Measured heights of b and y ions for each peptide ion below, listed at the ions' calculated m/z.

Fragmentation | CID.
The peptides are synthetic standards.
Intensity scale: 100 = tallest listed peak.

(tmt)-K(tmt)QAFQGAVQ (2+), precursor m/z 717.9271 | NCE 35
BEGIN PEAKS
m=467.30 i=4 [b4²⁺]
m=531.33 i=17 [b5²⁺]
m=559.84 i=22 [b6²⁺]
m=587.43 i=6 [b1]
m=595.36 i=97 [b7²⁺]
m=644.89 i=100 [b8²⁺]
m=786.52 i=3 [b3]
m=933.59 i=4 [b4]
m=1061.65 i=3 [b5]
m=1189.71 i=3 [b7]
m=1288.78 i=2 [b8]
END PEAKS

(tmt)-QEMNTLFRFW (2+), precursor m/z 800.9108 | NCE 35
BEGIN PEAKS
m=352.17 i=9 [y2]
m=358.23 i=16 [b1]
m=384.71 i=1 [y5²⁺]
m=487.27 i=27 [b2]
m=492.26 i=2 [y7²⁺]
m=508.27 i=8 [y3]
m=557.78 i=3 [y8²⁺]
m=618.31 i=14 [b3]
m=622.30 i=2 [y9²⁺]
m=625.33 i=100 [b8²⁺]
m=655.34 i=18 [y4]
m=698.87 i=56 [b9²⁺]
m=732.35 i=15 [b4]
m=768.42 i=31 [y5]
m=833.40 i=22 [b5]
m=869.47 i=8 [y6]
m=946.49 i=38 [b6]
m=983.51 i=12 [y7]
m=1093.55 i=23 [b7]
m=1114.55 i=33 [y8]
m=1243.59 i=25 [y9]
m=1249.66 i=1 [b8]
m=1396.72 i=2 [b9]
END PEAKS

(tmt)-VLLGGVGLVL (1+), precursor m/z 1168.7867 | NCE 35
BEGIN PEAKS
m=329.24 i=7 [b1]
m=442.32 i=41 [b2]
m=555.41 i=44 [b3]
m=612.43 i=30 [b4]
m=669.45 i=48 [b5]
m=768.52 i=63 [b6]
m=825.54 i=59 [b7]
m=840.56 i=11 [y9]
m=938.62 i=100 [b8]
m=1037.69 i=63 [b9]
END PEAKS

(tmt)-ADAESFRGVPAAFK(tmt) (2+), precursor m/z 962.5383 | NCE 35
BEGIN PEAKS
m=376.28 i=7 [y1]
m=416.23 i=10 [b2]
m=459.78 i=1 [y7²⁺]
m=487.27 i=4 [b3]
m=523.34 i=5 [y2]
m=594.38 i=5 [y3]
m=611.37 i=1 [y9²⁺]
m=616.31 i=5 [b4]
m=654.88 i=16 [y10²⁺]
m=665.42 i=1 [y4]
m=701.37 i=2 [b12²⁺]
m=703.35 i=2 [b5]
m=719.41 i=3 [y11²⁺]
m=754.92 i=100 [y12²⁺]
m=762.47 i=33 [y5]
m=774.90 i=4 [b13²⁺]
m=812.44 i=5 [y13²⁺]
m=850.41 i=3 [b6]
m=861.54 i=1 [y6]
m=918.56 i=19 [y7]
m=1006.52 i=6 [b7]
m=1063.54 i=2 [b8]
m=1074.66 i=1 [y8]
m=1162.61 i=19 [b9]
m=1308.76 i=8 [y10]
m=1330.70 i=5 [b11]
m=1401.73 i=7 [b12]
m=1437.81 i=1 [y11]
m=1508.84 i=13 [y12]
m=1548.80 i=8 [b13]
m=1623.87 i=2 [y13]
END PEAKS

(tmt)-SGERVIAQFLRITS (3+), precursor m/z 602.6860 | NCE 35
BEGIN PEAKS
m=207.10 i=4 [y2]
m=317.20 i=4 [b1]
m=330.19 i=35 [b4²⁺]
m=374.22 i=4 [b2]
m=379.72 i=12 [b5²⁺]
m=436.26 i=10 [b6²⁺]
m=468.27 i=2 [y8²⁺]
m=471.78 i=16 [b7²⁺]
m=476.28 i=14 [y4]
m=503.27 i=35 [b3]
m=524.81 i=10 [y9²⁺]
m=535.81 i=51 [b8²⁺]
m=574.35 i=100 [y10²⁺]
m=589.37 i=18 [y5]
m=609.35 i=47 [b9²⁺]
m=652.40 i=41 [y11²⁺]
m=665.89 i=49 [b10²⁺]
m=716.92 i=16 [y12²⁺]
m=736.44 i=69 [y6]
m=743.94 i=6 [b11²⁺]
m=745.43 i=18 [y13²⁺]
m=758.44 i=2 [b5]
m=864.49 i=22 [y7]
m=935.53 i=31 [y8]
m=1048.61 i=14 [y9]
m=1070.62 i=2 [b8]
m=1147.68 i=12 [y10]
END PEAKS

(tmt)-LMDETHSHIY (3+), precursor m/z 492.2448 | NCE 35
BEGIN PEAKS
m=182.08 i=13 [y1]
m=295.17 i=12 [y2]
m=328.66 i=7 [y5²⁺]
m=379.19 i=22 [y6²⁺]
m=432.22 i=12 [y3]
m=443.71 i=6 [y7²⁺]
m=474.29 i=3 [b2]
m=478.74 i=7 [b6²⁺]
m=519.26 i=6 [y4]
m=522.26 i=4 [b7²⁺]
m=589.32 i=17 [b3]
m=590.78 i=100 [b8²⁺]
m=647.33 i=43 [b9²⁺]
m=656.32 i=31 [y5]
m=718.36 i=16 [b4]
m=757.36 i=2 [y6]
m=819.41 i=4 [b5]
m=956.47 i=2 [b6]
m=1043.50 i=3 [b7]
END PEAKS

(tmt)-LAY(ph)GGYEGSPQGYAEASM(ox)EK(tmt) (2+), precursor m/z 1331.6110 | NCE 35
BEGIN PEAKS
m=376.28 i=7 [y1]
m=414.29 i=9 [b2]
m=505.32 i=9 [y2]
m=652.35 i=6 [y3]
m=657.32 i=23 [b3]
m=714.34 i=9 [b4]
m=728.35 i=3 [y11²⁺]
m=739.39 i=12 [y4]
m=771.36 i=12 [b5]
m=771.87 i=4 [y12²⁺]
m=800.38 i=1 [y13²⁺]
m=810.42 i=28 [y5]
m=864.90 i=3 [y14²⁺]
m=934.43 i=33 [b6]
m=939.47 i=14 [y6]
m=946.43 i=30 [y15²⁺]
m=974.94 i=2 [y16²⁺]
m=1010.50 i=27 [y7]
m=1063.47 i=98 [b7]
m=1120.49 i=28 [b8]
m=1160.49 i=4 [y19²⁺]
m=1173.57 i=17 [y8]
m=1207.52 i=23 [b9]
m=1230.59 i=44 [y9]
m=1304.58 i=18 [b10]
m=1358.65 i=6 [y10]
m=1432.63 i=32 [b11]
m=1455.70 i=100 [y11]
m=1489.66 i=10 [b12]
m=1542.73 i=17 [y12]
m=1599.75 i=51 [y13]
m=1652.72 i=27 [b13]
m=1723.76 i=20 [b14]
m=1728.79 i=14 [y14]
m=1852.80 i=29 [b15]
m=1891.86 i=5 [y15]
m=1923.84 i=24 [b16]
m=1948.88 i=5 [y16]
END PEAKS

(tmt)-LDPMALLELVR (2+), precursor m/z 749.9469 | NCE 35
BEGIN PEAKS
m=315.20 i=4 [y5²⁺]
m=343.25 i=10 [b1]
m=387.27 i=7 [y3]
m=458.28 i=100 [b2]
m=516.31 i=1 [y4]
m=629.40 i=1 [y5]
m=686.37 i=3 [b4]
m=742.48 i=3 [y6]
m=757.41 i=5 [b5]
m=813.52 i=2 [y7]
m=870.50 i=8 [b6]
m=983.58 i=3 [b7]
m=1041.61 i=99 [y9]
m=1112.62 i=9 [b8]
m=1156.64 i=11 [y10]
m=1225.71 i=3 [b9]
m=1324.77 i=5 [b10]
END PEAKS

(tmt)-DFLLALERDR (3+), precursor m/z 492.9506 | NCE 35
BEGIN PEAKS
m=175.12 i=12 [y1]
m=223.63 i=6 [y3²⁺]
m=290.15 i=3 [y2]
m=344.69 i=1 [y5²⁺]
m=345.20 i=9 [b1]
m=380.21 i=4 [y6²⁺]
m=436.75 i=2 [y7²⁺]
m=566.83 i=16 [y9²⁺]
m=575.29 i=1 [y4]
m=594.35 i=6 [b8²⁺]
m=605.35 i=42 [b3]
m=651.87 i=100 [b9²⁺]
m=688.37 i=1 [y5]
m=718.43 i=14 [b4]
m=759.41 i=2 [y6]
m=789.47 i=10 [b5]
m=902.55 i=2 [b6]
m=1031.60 i=3 [b7]
END PEAKS

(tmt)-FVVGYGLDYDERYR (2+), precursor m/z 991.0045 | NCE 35
BEGIN PEAKS
m=338.18 i=5 [y2]
m=377.24 i=15 [b1]
m=476.31 i=21 [b2]
m=494.28 i=7 [y3]
m=575.38 i=21 [b3]
m=623.33 i=33 [y4]
m=632.40 i=14 [b4]
m=703.82 i=3 [y11²⁺]
m=738.35 i=1 [y5]
m=753.35 i=1 [y12²⁺]
m=795.46 i=14 [b5]
m=802.89 i=2 [y13²⁺]
m=822.42 i=5 [b12²⁺]
m=852.48 i=10 [b6]
m=901.42 i=38 [y6]
m=903.95 i=17 [b13²⁺]
m=965.57 i=10 [b7]
m=1016.44 i=2 [y7]
m=1080.59 i=100 [b8]
m=1186.55 i=2 [y9]
m=1243.66 i=4 [b9]
m=1349.61 i=3 [y10]
m=1358.68 i=51 [b10]
m=1406.63 i=3 [y11]
m=1487.73 i=10 [b11]
m=1505.70 i=2 [y12]
m=1643.83 i=2 [b12]
m=1806.89 i=4 [b13]
END PEAKS

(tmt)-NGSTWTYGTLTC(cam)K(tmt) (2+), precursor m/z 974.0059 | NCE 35
BEGIN PEAKS
m=344.21 i=13 [b1]
m=376.28 i=27 [y1]
m=401.23 i=10 [b2]
m=488.27 i=24 [b3]
m=536.31 i=31 [y2]
m=589.31 i=28 [b4]
m=637.35 i=55 [y3]
m=679.85 i=1 [y9²⁺]
m=730.38 i=3 [y10²⁺]
m=750.44 i=38 [y4]
m=773.89 i=4 [y11²⁺]
m=775.39 i=42 [b5]
m=851.49 i=25 [y5]
m=876.44 i=51 [b6]
m=908.51 i=100 [y6]
m=1039.50 i=35 [b7]
m=1071.57 i=86 [y7]
m=1096.53 i=21 [b8]
m=1172.62 i=76 [y8]
m=1197.57 i=31 [b9]
m=1310.66 i=18 [b10]
m=1358.70 i=45 [y9]
m=1411.71 i=19 [b11]
m=1459.75 i=15 [y10]
m=1546.78 i=7 [y11]
m=1571.74 i=8 [b12]
m=1603.80 i=14 [y12]
END PEAKS

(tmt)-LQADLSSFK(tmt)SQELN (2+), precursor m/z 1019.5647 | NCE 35
BEGIN PEAKS
m=343.25 i=5 [b1]
m=471.31 i=10 [b2]
m=542.35 i=7 [b3]
m=657.38 i=62 [b4]
m=724.93 i=20 [b9²⁺]
m=748.89 i=1 [y11²⁺]
m=768.45 i=8 [b10²⁺]
m=770.46 i=11 [b5]
m=784.41 i=2 [y12²⁺]
m=832.47 i=22 [b11²⁺]
m=848.44 i=4 [y13²⁺]
m=857.49 i=12 [b6]
m=897.00 i=70 [b12²⁺]
m=944.53 i=13 [b7]
m=947.54 i=10 [y6]
m=953.54 i=100 [b13²⁺]
m=1091.59 i=5 [b8]
m=1094.60 i=5 [y7]
m=1181.64 i=5 [y8]
m=1268.67 i=7 [y9]
m=1381.75 i=26 [y10]
m=1448.85 i=3 [b9]
m=1496.78 i=3 [y11]
m=1535.88 i=2 [b10]
m=1567.82 i=3 [y12]
m=1663.94 i=1 [b11]
m=1695.88 i=3 [y13]
m=1792.98 i=1 [b12]
END PEAKS

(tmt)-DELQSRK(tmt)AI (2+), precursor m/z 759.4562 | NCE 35
BEGIN PEAKS
m=345.20 i=17 [b1]
m=474.24 i=3 [b2]
m=522.84 i=9 [y7²⁺]
m=560.40 i=5 [y3]
m=587.32 i=100 [b3]
m=658.39 i=9 [b7²⁺]
m=693.91 i=24 [b8²⁺]
m=715.38 i=9 [b4]
m=716.50 i=8 [y4]
m=802.41 i=2 [b5]
m=803.53 i=3 [y5]
m=931.59 i=2 [y6]
m=958.52 i=3 [b6]
m=1044.67 i=5 [y7]
m=1173.72 i=18 [y8]
END PEAKS